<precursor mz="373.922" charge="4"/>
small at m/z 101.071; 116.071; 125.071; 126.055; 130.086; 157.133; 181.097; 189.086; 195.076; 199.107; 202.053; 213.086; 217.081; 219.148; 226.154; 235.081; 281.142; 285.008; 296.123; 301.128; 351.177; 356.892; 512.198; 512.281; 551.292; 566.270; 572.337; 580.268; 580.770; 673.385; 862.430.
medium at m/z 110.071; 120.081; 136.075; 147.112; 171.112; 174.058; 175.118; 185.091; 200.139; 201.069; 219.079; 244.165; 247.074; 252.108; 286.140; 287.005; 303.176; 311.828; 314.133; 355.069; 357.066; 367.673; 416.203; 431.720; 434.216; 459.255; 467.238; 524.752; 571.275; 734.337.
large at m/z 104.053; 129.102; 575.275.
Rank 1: MDPTDAKYHMQR
Estimated confidence: 0.99
Other contenders: none close
Modifications: none | Formula: C62H97N19O20S2 | Calculated mass: 1491.6599 Da | Matched intensity: 60% | Cleavages seen: 10 of 11 | Source protein: Hsp90 co-chaperone Cdc37 (CDC37, Q16543) | Residues: 324-335 | Measured neutral mass: 1491.659 Da | Residues the ladder does not order: M1-D2
Identified fragments: 101.071 imm. Q, 104.053 imm. M, 110.071 imm. H, 136.075 imm. Y, 171.112 int(PT-CO), 175.118 y1, 181.097 int(PT-H2O), 185.091 int(DP-CO), 189.086 int(TD-CO), 199.107 int(PT), 200.139 int(AK), 213.086 int(DP), 217.081 int(TD), 219.079 a2, 247.074 b2, 286.140 y4++, 296.123 int(DPT-H2O), 301.128 int(YH), 303.176 y2, 311.828 y7+++, 314.133 int(DPT), 367.673 y5++, 416.203 y10+++, 431.720 y6++, 434.216 y3, 467.238 y7++, 524.752 y8++, 566.270 y9-H2O++, 571.275 y4, 575.275 y9++, 734.337 y5, 862.430 y6

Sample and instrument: Sample origin: Homo sapiens. Experimental condition: method: strong cation exchange fractionation; extract: strong cation exchange peptide fraction; fraction: SCX fraction X. Cleaved with trypsin. The spectra were recorded with HCD fragmentation.